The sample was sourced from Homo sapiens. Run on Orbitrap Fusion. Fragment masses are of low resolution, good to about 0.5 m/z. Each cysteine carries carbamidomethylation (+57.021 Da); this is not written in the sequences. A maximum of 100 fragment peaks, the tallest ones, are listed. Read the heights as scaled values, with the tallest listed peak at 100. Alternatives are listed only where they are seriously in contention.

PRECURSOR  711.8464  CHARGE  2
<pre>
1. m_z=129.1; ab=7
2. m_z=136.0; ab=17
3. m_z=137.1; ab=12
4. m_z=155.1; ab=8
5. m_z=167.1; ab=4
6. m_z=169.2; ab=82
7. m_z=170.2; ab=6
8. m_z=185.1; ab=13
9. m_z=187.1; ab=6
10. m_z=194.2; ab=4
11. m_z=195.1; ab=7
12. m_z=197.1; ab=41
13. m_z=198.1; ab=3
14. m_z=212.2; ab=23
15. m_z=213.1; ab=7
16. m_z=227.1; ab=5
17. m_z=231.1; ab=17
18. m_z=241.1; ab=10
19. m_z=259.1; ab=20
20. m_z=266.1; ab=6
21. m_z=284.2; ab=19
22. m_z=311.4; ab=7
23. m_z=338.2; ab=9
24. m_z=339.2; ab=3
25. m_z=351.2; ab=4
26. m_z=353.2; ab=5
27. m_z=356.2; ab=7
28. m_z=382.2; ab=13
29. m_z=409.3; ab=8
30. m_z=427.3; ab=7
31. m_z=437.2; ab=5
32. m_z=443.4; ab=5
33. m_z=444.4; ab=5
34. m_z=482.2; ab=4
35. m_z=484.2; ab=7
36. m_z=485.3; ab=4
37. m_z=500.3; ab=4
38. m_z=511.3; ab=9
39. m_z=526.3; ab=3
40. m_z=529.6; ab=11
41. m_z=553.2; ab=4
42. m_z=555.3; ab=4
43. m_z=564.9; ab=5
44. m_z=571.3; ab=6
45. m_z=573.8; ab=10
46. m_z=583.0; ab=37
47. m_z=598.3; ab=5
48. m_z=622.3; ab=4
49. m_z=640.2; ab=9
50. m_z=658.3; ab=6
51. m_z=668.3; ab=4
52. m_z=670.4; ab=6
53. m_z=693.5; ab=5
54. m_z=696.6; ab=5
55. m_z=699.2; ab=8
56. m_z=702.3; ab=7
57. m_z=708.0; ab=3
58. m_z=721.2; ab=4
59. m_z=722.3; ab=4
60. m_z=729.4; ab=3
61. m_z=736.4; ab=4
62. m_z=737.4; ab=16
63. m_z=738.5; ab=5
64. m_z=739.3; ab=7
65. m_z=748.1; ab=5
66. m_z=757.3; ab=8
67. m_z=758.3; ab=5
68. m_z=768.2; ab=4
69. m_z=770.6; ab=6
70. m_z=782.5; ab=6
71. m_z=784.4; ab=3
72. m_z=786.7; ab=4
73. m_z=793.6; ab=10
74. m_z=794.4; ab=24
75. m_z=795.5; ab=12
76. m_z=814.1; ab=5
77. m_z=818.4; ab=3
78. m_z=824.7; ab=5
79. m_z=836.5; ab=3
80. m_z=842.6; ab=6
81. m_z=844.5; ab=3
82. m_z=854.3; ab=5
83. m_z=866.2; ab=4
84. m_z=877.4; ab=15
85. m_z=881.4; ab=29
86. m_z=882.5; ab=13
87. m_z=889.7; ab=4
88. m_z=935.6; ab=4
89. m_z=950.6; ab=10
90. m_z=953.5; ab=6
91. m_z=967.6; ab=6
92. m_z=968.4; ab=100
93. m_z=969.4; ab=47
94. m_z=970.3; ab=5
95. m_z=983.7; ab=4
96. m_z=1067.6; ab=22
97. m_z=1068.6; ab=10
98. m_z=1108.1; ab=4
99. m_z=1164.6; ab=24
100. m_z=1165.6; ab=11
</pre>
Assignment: EEPVSSGPEEAVGK[+8.0142]
Confidence in the match: 0.99
Modified residues: a heavy SILAC label on K14 | Formula: C53[13C]6H95N13[15N]2O25 | Matched intensity: 52% | Cleavages seen: 12 of 13 | Protein's organism: Homo sapiens | Precursor neutral mass: 1421.678 Da | Order not fixed by the main ion series: none
Annotation:
mz,ion
968.4,y10
969.4,y10 isotope
583.0,y12 2+
881.4,y9
1164.6,y12
794.4,y8
212.2,y2
1067.6,y11
259.1,b2
231.1,a2
737.4,y7
382.2,y4
882.5,y9 isotope
795.5,y8 isotope
1165.6,y12 isotope
573.8,y12-H2O 2+
241.1,b2-H2O
1068.6,y11 isotope
950.6,y10-H2O
640.2,y6
338.2,b3-H2O
511.3,y5
155.1,y1
311.4,y3
427.3,a4
356.2,b3
195.1,y2-NH3
658.3,a7
437.2,b4-H2O
738.5,y7 isotope
668.3,b7-H2O
622.3,y6-H2O
194.2,y2-H2O